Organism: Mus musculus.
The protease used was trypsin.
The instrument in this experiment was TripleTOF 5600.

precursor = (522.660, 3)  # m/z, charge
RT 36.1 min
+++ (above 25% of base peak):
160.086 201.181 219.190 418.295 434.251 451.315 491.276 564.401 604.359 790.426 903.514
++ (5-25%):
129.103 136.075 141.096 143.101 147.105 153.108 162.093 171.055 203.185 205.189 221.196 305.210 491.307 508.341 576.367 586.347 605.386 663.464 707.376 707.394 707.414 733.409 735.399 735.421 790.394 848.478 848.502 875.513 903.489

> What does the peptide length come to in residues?
Peptide length = 9 residues.

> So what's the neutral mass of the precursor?
The neutral mass is 1564.958 Da, from (m/z − 1.00728) × 3.

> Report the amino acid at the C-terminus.
K, that is, lysine.

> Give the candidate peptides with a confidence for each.
1. [+304.2054]-EGLEGLVLK[+304.2054] (99%)

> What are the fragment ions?
305.210 (intact tag), 434.251 (b1), 451.315 (y1), 491.276 (b2), 564.401 (y2), 576.367 (a3), 586.347 (b3-H2O), 604.359 (b3), 663.464 (y3), 733.409 (b4), 790.426 (b5), 875.513 (a6), 903.514 (b6)

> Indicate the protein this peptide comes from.
DNA ligase 3 (Lig3, P97386), residues 657 to 665.

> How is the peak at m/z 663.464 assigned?
m/z 663.464 is due to y3, that is, the last 3 residues (VLK), charge 1+.